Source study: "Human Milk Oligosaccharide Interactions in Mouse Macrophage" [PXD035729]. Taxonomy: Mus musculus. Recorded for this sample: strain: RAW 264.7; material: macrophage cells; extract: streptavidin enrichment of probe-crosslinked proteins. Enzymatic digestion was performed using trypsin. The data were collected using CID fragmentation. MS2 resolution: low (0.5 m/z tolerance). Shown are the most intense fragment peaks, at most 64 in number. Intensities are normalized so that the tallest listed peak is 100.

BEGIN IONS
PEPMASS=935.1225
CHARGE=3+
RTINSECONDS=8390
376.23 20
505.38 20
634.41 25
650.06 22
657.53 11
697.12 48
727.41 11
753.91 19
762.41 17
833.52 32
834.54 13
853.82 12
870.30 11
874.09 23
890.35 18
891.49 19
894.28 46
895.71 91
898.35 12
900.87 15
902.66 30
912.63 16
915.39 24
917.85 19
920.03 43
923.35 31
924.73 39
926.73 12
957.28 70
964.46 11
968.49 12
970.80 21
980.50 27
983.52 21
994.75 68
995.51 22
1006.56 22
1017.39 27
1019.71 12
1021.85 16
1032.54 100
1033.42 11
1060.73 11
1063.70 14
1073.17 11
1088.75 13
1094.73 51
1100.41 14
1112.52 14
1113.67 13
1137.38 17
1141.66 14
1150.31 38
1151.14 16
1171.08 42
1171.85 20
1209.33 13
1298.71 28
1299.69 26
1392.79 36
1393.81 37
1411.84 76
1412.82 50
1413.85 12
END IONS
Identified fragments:
376.23,y1+ +K[+229.1629]
505.38,y2+ +E
634.41,y3+ +E
762.41,y4+ +Q
833.52,y5+ +A
980.50,y6+ +F
1392.79,y9+ +PEW
697.12,y9++
983.52,b6+
1112.52,b7+ +E
1298.71,b9+ +GE
650.06,b9++
1411.84,b10+ +L
912.63,b13++ +PEW
1021.85,b15++ +FA
1150.31,b17++ +QE
834.54,y5+ M+1
1299.69,b9+ M+1
1412.82,b10+ M+1
Putative IDs: {"[+229.1629]-YAFNEEEGELPEWFAQEEK[+229.1629]": "99%"}
Monoisotopic mass: 2802.3430 Da
Mass error: +0.9 ppm
Bond coverage: 10 of 18
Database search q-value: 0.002
From protein: pre-rRNA 2'-O-ribose RNA methyltransferase FTSJ3 (Ftsj3, Q9DBE9)
Species: Mus musculus
Neutral mass: 2802.346 Da
Stretches of unproven order: Y1-E6, G8-E9, P11-W13